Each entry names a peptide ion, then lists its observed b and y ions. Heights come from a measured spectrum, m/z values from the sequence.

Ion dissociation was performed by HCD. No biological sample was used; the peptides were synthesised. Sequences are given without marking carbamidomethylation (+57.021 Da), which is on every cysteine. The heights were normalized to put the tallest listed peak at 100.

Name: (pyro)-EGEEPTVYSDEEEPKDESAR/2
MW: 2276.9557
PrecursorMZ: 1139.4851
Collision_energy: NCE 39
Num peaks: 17
169.061 5 b2
175.119 29 y1
246.156 7 y2
298.103 36 b3
333.188 26 y3
427.146 35 b4
462.231 99 y4
577.258 30 y5
625.246 10 b6
802.405 100 y7
931.448 22 y8
1060.491 17 y9
1189.533 34 y10
1304.560 17 y11
1391.592 40 y12
1554.655 52 y13
1653.724 7 y14

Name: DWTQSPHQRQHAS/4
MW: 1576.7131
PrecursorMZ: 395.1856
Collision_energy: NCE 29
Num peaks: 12
106.050 36 y1
177.087 12 y2
302.114 16 b2
314.146 6 y3
320.830 6 y8^3+
426.210 16 y11^3+
432.215 78 y7^2+
480.742 60 y8^2+
524.258 100 y9^2+
588.287 15 y10^2+
638.811 8 y11^2+
726.364 14 y6

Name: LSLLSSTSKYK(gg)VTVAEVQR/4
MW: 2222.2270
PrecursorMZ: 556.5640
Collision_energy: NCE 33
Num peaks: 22
175.119 11 y1
201.123 67 b2
301.666 2 y5^2+
303.178 11 y2
314.207 16 b3
402.246 27 y3
531.289 44 y4
602.326 100 y5
653.859 4 y10^2+
701.394 38 y6
702.403 16 b7
717.907 9 y11^2+
761.423 11 y12^2+
761.927 10 b13^2+
802.442 56 y7
811.947 13 y13^2+
855.463 28 y14^2+
898.979 72 y15^2+
901.510 27 y8
955.521 31 y16^2+
1143.648 10 y9
1306.711 14 y10

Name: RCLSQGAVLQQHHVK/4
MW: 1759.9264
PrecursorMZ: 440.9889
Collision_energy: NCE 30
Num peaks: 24
147.113 38 y1
159.073 3 b2^2+
246.181 17 y2
259.131 26 b4^2+
317.139 100 b2
323.160 3 b5^2+
351.671 7 b6^2+
383.240 33 y3
388.712 9 y6^2+
430.223 90 b3
445.254 66 y7^2+
494.788 44 y8^2+
517.255 58 b4
520.299 20 y4
530.307 17 y9^2+
558.817 89 y10^2+
622.847 5 y11^2+
645.314 15 b5
648.358 25 y5
702.335 20 b6
773.372 11 b7
776.416 34 y6
889.500 33 y7
988.569 8 y8

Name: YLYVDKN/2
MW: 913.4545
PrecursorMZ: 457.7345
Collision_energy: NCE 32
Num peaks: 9
133.061 11 y1
261.156 56 y2
277.155 63 b2
376.183 78 y3
440.218 7 b3
475.251 44 y4
638.314 100 y5
654.313 11 b5
751.398 19 y6

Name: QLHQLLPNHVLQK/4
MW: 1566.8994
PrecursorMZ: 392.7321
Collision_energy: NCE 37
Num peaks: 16
147.113 51 y1
242.150 28 b2
244.166 2 y4^2+
275.171 19 y2
312.695 9 y5^2+
361.202 45 b9^3+
369.716 15 y6^2+
379.209 100 b3
388.255 40 y3
418.243 30 y7^2+
487.324 28 y4
507.267 13 b4
620.352 11 b5
624.383 23 y5
738.426 15 y6
835.478 11 y7